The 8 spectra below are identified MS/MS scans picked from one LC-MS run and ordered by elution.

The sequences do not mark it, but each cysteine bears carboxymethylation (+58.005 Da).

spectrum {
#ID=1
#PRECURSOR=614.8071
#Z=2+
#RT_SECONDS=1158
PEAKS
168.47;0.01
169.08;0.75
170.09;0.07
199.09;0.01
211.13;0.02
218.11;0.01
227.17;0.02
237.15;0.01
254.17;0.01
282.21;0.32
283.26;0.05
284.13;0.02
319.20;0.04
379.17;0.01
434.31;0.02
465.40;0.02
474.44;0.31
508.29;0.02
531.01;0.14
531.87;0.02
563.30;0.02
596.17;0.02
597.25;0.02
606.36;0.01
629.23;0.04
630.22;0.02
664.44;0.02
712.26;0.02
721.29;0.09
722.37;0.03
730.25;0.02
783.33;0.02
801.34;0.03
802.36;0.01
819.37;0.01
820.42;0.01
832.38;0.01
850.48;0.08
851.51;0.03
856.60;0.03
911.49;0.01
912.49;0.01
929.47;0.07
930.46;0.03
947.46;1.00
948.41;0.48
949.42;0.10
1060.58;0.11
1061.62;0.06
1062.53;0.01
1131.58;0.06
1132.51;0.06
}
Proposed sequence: PALPEGTEDTAK
Confidence: highly likely
Monoisotopic mass: 1227.5983 Da | Precursor error: +1.1 ppm | Cleavages seen: 8 of 11 | Neutral mass: 1227.600 Da
Explained peaks: {"169.08": "b(2)", "282.21": "b(3)", "319.20": "y(3)", "434.31": "y(4)", "465.40": "y(9)-H2O^2+", "474.44": "y(9)^2+", "531.01": "y(10)^2+", "563.30": "y(5)", "721.29": "y(7)", "722.37": "y(7) isotope", "850.48": "y(8)", "851.51": "y(8) isotope", "929.47": "y(9)-H2O", "947.46": "y(9)", "948.41": "y(9) isotope", "1060.58": "y(10)", "1061.62": "y(10) isotope", "1131.58": "y(11)"}

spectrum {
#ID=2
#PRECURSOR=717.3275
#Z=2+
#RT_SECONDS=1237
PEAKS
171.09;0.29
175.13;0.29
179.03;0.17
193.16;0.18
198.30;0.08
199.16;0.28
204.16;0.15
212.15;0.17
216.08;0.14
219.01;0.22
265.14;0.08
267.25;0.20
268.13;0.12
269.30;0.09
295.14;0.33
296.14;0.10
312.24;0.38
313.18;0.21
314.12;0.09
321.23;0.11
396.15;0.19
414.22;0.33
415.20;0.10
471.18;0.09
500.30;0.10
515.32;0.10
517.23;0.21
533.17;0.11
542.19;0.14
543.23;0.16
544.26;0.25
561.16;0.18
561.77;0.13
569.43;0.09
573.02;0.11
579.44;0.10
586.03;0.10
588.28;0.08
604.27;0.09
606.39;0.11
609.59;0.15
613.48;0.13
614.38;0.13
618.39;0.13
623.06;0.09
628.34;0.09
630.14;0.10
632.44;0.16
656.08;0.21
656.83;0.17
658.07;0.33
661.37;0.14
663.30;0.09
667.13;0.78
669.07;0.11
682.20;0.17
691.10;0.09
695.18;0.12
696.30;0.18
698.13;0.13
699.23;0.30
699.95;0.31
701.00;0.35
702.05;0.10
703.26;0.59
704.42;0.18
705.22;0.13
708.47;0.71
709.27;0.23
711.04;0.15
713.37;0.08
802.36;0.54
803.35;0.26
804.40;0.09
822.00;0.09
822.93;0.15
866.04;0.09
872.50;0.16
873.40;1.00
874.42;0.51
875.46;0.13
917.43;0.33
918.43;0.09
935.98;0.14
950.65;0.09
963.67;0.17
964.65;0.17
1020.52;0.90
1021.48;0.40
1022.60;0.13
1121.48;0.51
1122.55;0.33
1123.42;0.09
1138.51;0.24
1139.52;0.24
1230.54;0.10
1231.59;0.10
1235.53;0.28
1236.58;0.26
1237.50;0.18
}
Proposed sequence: TPNTFAVCTEHR
Confidence: almost certain
Monoisotopic mass: 1432.6405 Da | Precursor error: -0.0 ppm | Cleavages seen: 10 of 11 | Taxon: Mus musculus | Neutral mass: 1432.640 Da
Explained peaks: {"171.09": "a(2)", "175.13": "y(1)", "199.16": "b(2)", "295.14": "b(3)-H2O", "312.24": "y(2)", "313.18": "b(3)", "396.15": "b(4)-H2O", "414.22": "b(4)", "415.20": "b(4) isotope", "542.19": "y(4)", "543.23": "b(5)-H2O", "544.26": "b(5)-NH3", "561.16": "b(5) or y(9)^2+", "614.38": "b(6)-H2O", "618.39": "y(10)^2+", "667.13": "y(11)^2+", "703.26": "y(5)", "704.42": "y(5) isotope", "708.47": "precursor-H2O^2+", "713.37": "b(7)-H2O", "802.36": "y(6)", "803.35": "y(6) isotope", "873.40": "y(7)", "874.42": "y(7) isotope", "1020.52": "y(8)", "1021.48": "y(8) isotope", "1121.48": "y(9)", "1235.53": "y(10)", "1236.58": "y(10) isotope"}

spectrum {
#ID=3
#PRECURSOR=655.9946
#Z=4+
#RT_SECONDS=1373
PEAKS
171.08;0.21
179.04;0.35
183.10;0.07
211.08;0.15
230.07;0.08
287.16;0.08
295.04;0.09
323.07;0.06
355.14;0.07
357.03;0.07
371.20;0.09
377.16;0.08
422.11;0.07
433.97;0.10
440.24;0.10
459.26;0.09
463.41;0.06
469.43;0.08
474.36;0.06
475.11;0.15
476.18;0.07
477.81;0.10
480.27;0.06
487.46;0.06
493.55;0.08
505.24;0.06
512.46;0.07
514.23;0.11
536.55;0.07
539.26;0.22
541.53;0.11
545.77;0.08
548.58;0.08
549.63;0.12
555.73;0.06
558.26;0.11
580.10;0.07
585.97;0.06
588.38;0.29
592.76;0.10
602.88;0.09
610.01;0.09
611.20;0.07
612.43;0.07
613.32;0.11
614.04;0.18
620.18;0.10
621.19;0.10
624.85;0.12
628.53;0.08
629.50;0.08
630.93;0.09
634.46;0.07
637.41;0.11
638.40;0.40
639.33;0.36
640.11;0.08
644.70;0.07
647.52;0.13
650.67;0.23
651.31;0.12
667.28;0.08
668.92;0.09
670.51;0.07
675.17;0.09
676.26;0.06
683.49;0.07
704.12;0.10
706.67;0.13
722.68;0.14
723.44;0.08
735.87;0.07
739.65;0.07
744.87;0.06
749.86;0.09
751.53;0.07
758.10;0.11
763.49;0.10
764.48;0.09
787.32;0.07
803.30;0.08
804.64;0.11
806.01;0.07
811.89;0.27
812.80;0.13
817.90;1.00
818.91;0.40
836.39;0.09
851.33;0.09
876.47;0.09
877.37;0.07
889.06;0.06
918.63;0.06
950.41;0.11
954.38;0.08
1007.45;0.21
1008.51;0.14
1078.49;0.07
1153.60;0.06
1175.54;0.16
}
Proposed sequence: AVCCEDHIHCCPAGFQCHTEK
Confidence: almost certain
Monoisotopic mass: 2619.9433 Da | Precursor error: +2.3 ppm | Cleavages seen: 10 of 20 | Taxon: Mus musculus | Neutral mass: 2619.949 Da
Explained peaks: {"171.08": "b(2)", "377.16": "y(3)", "475.11": "b(4)-H2O", "514.23": "y(4)", "588.38": "y(10)^2+", "668.92": "y(11)^2+", "675.17": "y(5)", "803.30": "y(6)", "817.90": "y(13)^2+ or y(19)^3+", "836.39": "b(14)^2+", "950.41": "y(7)", "1007.45": "y(8)", "1008.51": "y(8) isotope", "1078.49": "y(9)", "1175.54": "y(10)"}

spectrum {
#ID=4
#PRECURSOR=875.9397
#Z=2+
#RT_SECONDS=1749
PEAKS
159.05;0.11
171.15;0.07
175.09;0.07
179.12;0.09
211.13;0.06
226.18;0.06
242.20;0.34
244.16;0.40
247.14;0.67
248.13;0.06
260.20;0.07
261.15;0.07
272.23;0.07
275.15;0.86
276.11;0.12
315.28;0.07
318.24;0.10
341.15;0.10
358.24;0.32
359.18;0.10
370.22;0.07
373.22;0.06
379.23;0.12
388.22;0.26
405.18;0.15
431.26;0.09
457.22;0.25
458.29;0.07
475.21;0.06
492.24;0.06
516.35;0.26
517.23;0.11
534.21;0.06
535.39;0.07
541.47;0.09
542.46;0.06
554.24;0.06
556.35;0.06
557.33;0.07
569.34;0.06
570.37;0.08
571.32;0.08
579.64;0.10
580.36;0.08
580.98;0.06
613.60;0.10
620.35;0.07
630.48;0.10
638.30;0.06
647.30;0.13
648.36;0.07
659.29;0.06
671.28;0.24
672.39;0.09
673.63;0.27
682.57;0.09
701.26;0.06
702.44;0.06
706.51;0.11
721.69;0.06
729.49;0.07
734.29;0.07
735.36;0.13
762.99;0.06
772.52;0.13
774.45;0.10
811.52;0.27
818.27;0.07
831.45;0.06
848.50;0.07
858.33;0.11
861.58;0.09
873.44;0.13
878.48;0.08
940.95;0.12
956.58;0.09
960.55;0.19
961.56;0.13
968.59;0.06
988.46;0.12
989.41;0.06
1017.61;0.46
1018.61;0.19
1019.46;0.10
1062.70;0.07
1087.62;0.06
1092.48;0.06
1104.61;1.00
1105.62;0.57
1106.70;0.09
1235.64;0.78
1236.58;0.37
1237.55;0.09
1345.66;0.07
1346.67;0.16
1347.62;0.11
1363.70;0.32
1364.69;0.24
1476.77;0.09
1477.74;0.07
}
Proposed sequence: CIIQMSGSTTTIVNPK
Confidence: almost certain
Monoisotopic mass: 1749.8641 Da | Precursor error: +0.4 ppm | Cleavages seen: 13 of 15 | Taxon: Mus musculus | Neutral mass: 1749.865 Da
Explained peaks: {"226.18": "y(2)-H2O", "244.16": "y(2)", "247.14": "a(2)", "275.15": "b(2)", "341.15": "y(3)-NH3", "358.24": "y(3)", "359.18": "y(3) isotope", "370.22": "b(3)-H2O", "388.22": "b(3)", "457.22": "y(4)", "458.29": "y(4) isotope", "516.35": "b(4)", "517.23": "b(4) isotope", "570.37": "y(5)", "647.30": "b(5)", "648.36": "b(5) isotope", "671.28": "y(6)", "672.39": "y(6) isotope", "682.57": "y(13)^2+", "734.29": "b(6)", "772.52": "y(7)", "774.45": "b(7)-NH3", "873.44": "y(8)", "878.48": "b(8)", "960.55": "y(9)", "961.56": "y(9) isotope", "1017.61": "y(10)", "1018.61": "y(10) isotope", "1087.62": "y(11)-NH3", "1104.61": "y(11)", "1105.62": "y(11) isotope", "1235.64": "y(12)", "1236.58": "y(12) isotope", "1345.66": "y(13)-H2O", "1346.67": "y(13)-NH3", "1347.62": "y(13)-NH3 isotope", "1363.70": "y(13)", "1364.69": "y(13) isotope", "1476.77": "y(14)", "1477.74": "y(14) isotope"}

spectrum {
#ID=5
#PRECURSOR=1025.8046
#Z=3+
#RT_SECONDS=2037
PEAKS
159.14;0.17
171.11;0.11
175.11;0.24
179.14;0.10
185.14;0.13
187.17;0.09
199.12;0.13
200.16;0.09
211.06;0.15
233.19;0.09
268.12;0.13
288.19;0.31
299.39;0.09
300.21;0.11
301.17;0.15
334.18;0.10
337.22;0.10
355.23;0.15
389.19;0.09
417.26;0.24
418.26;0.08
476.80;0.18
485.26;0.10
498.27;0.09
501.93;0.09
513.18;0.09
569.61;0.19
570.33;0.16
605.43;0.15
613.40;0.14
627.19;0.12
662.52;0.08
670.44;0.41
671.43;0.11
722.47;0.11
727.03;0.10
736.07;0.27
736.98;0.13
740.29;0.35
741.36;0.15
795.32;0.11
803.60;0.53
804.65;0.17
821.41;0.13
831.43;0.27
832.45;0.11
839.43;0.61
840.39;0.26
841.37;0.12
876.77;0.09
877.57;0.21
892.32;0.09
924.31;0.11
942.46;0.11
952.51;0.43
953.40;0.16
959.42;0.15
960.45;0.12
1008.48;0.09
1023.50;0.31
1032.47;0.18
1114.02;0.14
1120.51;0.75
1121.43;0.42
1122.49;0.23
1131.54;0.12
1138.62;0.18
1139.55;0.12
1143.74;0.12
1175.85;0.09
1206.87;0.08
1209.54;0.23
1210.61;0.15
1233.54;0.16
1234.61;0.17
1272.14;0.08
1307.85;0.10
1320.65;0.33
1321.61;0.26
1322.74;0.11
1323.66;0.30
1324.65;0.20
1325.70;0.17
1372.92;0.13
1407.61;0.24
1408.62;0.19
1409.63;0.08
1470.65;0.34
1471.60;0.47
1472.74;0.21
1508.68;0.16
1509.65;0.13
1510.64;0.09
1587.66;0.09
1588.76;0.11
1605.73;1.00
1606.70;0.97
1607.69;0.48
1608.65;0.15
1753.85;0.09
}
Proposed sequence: MGHGDEIVLADANFPTSSICQCGPVEIR
Confidence: almost certain
Monoisotopic mass: 3074.3784 Da | Precursor error: +4.4 ppm | Cleavages seen: 21 of 27 | Taxon: Mus musculus | Neutral mass: 3074.392 Da
Explained peaks: {"171.11": "b(2)-H2O", "175.11": "y(1)", "288.19": "y(2)", "417.26": "y(3)", "418.26": "y(3) isotope", "476.80": "b(9)^2+", "498.27": "b(5) or y(4)-H2O", "605.43": "b(12)^2+", "613.40": "y(5)", "627.19": "b(6)", "662.52": "b(13)^2+", "670.44": "y(6)", "671.43": "y(6) isotope", "727.03": "b(14)-H2O^2+", "736.07": "b(14)^2+", "740.29": "b(7)", "741.36": "b(7) isotope", "803.60": "y(14)^2+", "821.41": "b(8)-H2O", "831.43": "y(7)", "832.45": "y(7) isotope", "839.43": "b(8)", "840.39": "b(8) isotope", "876.77": "y(15)^2+", "942.46": "y(8)-NH3", "952.51": "b(9)", "953.40": "b(9) isotope", "959.42": "y(8)", "960.45": "y(8) isotope", "1023.50": "b(10)", "1114.02": "b(21)-H2O^2+", "1120.51": "y(9)", "1121.43": "y(9) isotope", "1138.62": "b(11)", "1139.55": "b(11) isotope", "1209.54": "b(12)", "1210.61": "b(12) isotope", "1233.54": "y(10)", "1320.65": "y(11)", "1321.61": "y(11) isotope", "1323.66": "b(13)", "1324.65": "b(13) isotope", "1407.61": "y(12)", "1408.62": "y(12) isotope", "1470.65": "b(14)", "1508.68": "y(13)", "1509.65": "y(13) isotope", "1588.76": "y(14)-NH3", "1605.73": "y(14)", "1606.70": "y(14) isotope"}

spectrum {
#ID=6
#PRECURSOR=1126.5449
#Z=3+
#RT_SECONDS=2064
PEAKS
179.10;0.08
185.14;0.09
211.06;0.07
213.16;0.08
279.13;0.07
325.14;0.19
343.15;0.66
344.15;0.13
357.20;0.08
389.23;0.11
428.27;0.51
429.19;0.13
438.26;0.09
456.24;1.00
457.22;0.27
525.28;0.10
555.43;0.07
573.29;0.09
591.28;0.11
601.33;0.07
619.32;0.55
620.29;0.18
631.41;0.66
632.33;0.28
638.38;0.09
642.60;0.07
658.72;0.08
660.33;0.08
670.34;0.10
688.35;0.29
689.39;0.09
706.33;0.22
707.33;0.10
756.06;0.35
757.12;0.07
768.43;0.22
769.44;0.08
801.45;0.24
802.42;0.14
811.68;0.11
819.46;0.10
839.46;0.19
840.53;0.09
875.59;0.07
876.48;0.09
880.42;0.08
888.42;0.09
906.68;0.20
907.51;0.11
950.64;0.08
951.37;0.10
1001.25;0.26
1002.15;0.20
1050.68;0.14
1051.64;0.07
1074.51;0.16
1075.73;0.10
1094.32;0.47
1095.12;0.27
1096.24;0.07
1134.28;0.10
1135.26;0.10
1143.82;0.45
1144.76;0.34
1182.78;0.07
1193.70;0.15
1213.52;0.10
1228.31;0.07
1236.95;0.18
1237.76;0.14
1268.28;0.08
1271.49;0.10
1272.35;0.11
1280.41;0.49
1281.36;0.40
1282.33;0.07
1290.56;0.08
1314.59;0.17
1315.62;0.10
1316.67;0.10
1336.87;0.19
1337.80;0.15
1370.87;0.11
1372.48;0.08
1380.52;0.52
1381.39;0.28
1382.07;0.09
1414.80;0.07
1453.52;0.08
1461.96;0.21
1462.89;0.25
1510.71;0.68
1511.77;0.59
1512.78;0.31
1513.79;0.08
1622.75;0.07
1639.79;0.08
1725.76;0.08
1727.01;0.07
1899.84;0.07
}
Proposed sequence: [Gln->pyro-Glu]-QSSGLYSLSSVVSVTSSSQPVTCNVAHPATNTK
Confidence: almost certain
Monoisotopic mass: 3376.6093 Da | Precursor error: +1.1 ppm | Cleavages seen: 18 of 32 | Neutral mass: 3376.613 Da
Explained peaks: {"325.14": "b(4)-H2O", "343.15": "b(4)", "428.27": "a(5)", "438.26": "b(5)-H2O", "456.24": "b(5)", "457.22": "b(5) isotope", "591.28": "a(6)", "601.33": "b(6)-H2O", "619.32": "b(6)", "620.29": "b(6) isotope", "631.41": "y(6)", "632.33": "y(6) isotope", "688.35": "b(7)-H2O", "689.39": "b(7)-H2O isotope", "706.33": "b(7)", "707.33": "b(7) isotope", "756.06": "y(14)^2+", "768.43": "y(7)", "769.44": "y(7) isotope", "801.45": "b(8)-H2O", "819.46": "b(8)", "839.46": "y(8)", "840.53": "y(8) isotope", "888.42": "b(9)-H2O", "950.64": "y(18)^2+", "1001.25": "y(19)^2+", "1050.68": "y(20)^2+", "1094.32": "y(21)^2+", "1143.82": "y(22)^2+", "1213.52": "y(11)", "1236.95": "y(24)^2+", "1280.41": "y(25)^2+", "1314.59": "y(12)", "1315.62": "y(12) isotope", "1336.87": "y(26)^2+", "1380.52": "y(27)^2+", "1461.96": "y(28)^2+", "1510.71": "y(14)", "1511.77": "y(14) isotope", "1725.76": "y(16)", "1899.84": "y(18)"}

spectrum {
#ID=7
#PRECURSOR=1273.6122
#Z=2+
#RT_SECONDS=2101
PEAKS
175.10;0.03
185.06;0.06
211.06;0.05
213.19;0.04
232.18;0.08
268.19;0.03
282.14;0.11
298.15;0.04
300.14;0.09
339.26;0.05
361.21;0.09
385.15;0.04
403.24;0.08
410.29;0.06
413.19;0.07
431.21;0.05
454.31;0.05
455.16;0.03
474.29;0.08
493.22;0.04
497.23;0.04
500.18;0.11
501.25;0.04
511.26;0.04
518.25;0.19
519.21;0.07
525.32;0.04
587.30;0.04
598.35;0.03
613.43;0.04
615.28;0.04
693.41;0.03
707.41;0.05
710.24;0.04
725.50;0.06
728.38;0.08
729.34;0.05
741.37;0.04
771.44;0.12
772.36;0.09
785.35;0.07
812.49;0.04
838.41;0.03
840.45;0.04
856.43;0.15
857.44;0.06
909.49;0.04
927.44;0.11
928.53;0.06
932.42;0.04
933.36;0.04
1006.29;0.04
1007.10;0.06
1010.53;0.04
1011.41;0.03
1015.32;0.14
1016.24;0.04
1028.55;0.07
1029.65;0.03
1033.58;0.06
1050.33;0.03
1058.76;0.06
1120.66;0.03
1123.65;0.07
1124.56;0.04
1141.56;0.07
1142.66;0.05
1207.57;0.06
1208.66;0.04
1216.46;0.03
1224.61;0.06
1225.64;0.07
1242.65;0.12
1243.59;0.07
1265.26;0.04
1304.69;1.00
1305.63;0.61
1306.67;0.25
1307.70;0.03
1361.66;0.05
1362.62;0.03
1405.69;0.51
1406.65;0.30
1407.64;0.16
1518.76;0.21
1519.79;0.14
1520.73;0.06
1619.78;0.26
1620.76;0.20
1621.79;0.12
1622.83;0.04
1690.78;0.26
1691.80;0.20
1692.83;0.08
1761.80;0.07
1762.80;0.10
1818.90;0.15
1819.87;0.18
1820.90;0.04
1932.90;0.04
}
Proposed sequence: DPSMSPLGAATLTPSSTCPSLIEGR
Confidence: almost certain
Monoisotopic mass: 2545.2040 Da | Precursor error: +2.3 ppm | Cleavages seen: 21 of 24 | Taxon: Mus musculus | Neutral mass: 2545.210 Da
Explained peaks: {"175.10": "y(1)", "185.06": "a(2)", "213.19": "b(2)", "232.18": "y(2)", "282.14": "b(3)-H2O", "300.14": "b(3)", "361.21": "y(3)", "403.24": "a(4)", "413.19": "b(4)-H2O", "431.21": "b(4)", "474.29": "y(4)", "500.18": "b(5)-H2O", "501.25": "b(5)-H2O isotope", "518.25": "b(5)", "519.21": "b(5) isotope", "615.28": "b(6)", "710.24": "b(7)-H2O", "728.38": "b(7)", "729.34": "b(7) isotope", "771.44": "y(7)", "785.35": "b(8)", "838.41": "b(9)-H2O", "856.43": "b(9)", "857.44": "b(9) isotope", "909.49": "b(10)-H2O", "927.44": "b(10)", "928.53": "b(10) isotope", "932.42": "y(8)", "1010.53": "b(11)-H2O", "1011.41": "b(11)-H2O isotope", "1015.32": "y(20)^2+", "1028.55": "b(11)", "1029.65": "b(11) isotope", "1033.58": "y(9)", "1120.66": "y(10)", "1123.65": "b(12)-H2O", "1124.56": "b(12)-H2O isotope", "1141.56": "b(12)", "1142.66": "b(12) isotope", "1207.57": "y(11)", "1208.66": "y(11) isotope", "1224.61": "b(13)-H2O", "1242.65": "b(13)", "1243.59": "b(13) isotope", "1304.69": "y(12)", "1305.63": "y(12) isotope", "1405.69": "y(13)", "1406.65": "y(13) isotope", "1518.76": "y(14)", "1519.79": "y(14) isotope", "1619.78": "y(15)", "1620.76": "y(15) isotope", "1690.78": "y(16)", "1691.80": "y(16) isotope", "1761.80": "y(17)", "1818.90": "y(18)", "1819.87": "y(18) isotope"}

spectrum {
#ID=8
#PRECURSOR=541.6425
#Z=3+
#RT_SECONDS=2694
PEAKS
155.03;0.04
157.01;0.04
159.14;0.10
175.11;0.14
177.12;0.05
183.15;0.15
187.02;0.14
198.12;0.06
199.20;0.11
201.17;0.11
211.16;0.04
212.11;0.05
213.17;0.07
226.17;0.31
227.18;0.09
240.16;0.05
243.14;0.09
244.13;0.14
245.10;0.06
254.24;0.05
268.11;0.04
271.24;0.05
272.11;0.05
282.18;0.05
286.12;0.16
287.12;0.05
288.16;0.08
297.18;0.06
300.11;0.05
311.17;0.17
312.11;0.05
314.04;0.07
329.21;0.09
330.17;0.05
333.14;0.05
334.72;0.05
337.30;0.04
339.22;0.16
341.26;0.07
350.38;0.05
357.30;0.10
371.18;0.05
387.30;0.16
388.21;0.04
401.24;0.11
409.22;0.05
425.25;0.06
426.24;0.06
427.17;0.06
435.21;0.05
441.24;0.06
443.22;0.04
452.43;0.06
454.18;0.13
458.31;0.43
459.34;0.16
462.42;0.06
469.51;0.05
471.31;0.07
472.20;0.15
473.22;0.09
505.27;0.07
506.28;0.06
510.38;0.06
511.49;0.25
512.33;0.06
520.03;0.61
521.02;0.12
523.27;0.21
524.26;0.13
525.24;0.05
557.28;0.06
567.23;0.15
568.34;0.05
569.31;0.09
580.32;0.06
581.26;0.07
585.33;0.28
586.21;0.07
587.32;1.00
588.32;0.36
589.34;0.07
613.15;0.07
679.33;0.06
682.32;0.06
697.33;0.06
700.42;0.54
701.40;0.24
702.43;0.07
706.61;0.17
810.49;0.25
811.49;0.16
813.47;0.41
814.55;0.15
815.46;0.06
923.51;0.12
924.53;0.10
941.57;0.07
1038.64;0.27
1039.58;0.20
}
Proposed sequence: ADGLDIPQLLEAVLR
Confidence: almost certain
Monoisotopic mass: 1621.9039 Da | Precursor error: +1.1 ppm | Cleavages seen: 13 of 14 | Taxon: Mus musculus | Neutral mass: 1621.906 Da
Explained peaks: {"159.14": "a(2)", "175.11": "y(1)", "187.02": "b(2)", "226.17": "b(3)-H2O", "244.13": "b(3)", "288.16": "y(2)", "329.21": "a(4)", "339.22": "b(4)-H2O", "357.30": "b(4)", "387.30": "y(3)", "388.21": "y(3) isotope", "441.24": "y(4)-NH3", "454.18": "b(5)-H2O", "458.31": "y(4)", "459.34": "y(4) isotope", "471.31": "y(8)^2+", "472.20": "b(5)", "520.03": "y(9)^2+", "567.23": "b(6)-H2O", "568.34": "b(6)-H2O isotope", "569.31": "y(5)-H2O", "585.33": "b(6)", "586.21": "b(6) isotope", "587.32": "y(5)", "588.32": "y(5) isotope", "682.32": "b(7)", "700.42": "y(6)", "701.40": "y(6) isotope", "810.49": "b(8)", "811.49": "b(8) isotope", "813.47": "y(7)", "814.55": "y(7) isotope", "923.51": "b(9)", "941.57": "y(8)", "1038.64": "y(9)", "1039.58": "y(9) isotope"}

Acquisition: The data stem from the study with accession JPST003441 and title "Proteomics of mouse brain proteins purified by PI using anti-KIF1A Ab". The sample was sourced from Mus musculus. The study aims to identify proteins that interact with the motor protein KIF1A in mouse brain. Brain proteins were immunoprecipitated with an anti-KIF1A antibody on Protein G and the eluate analysed by LC-MS/MS; only one run is deposited and there is no control pull-down. Conditions of this sample: material: brain; treatment: pull-down with anti-KIF1A antibody. Enzyme used for proteolysis: trypsin. The instrument in this experiment was Orbitrap Fusion Lumos; ions were fragmented by HCD. Fragments were measured at unit resolution, so match them within 0.5 m/z.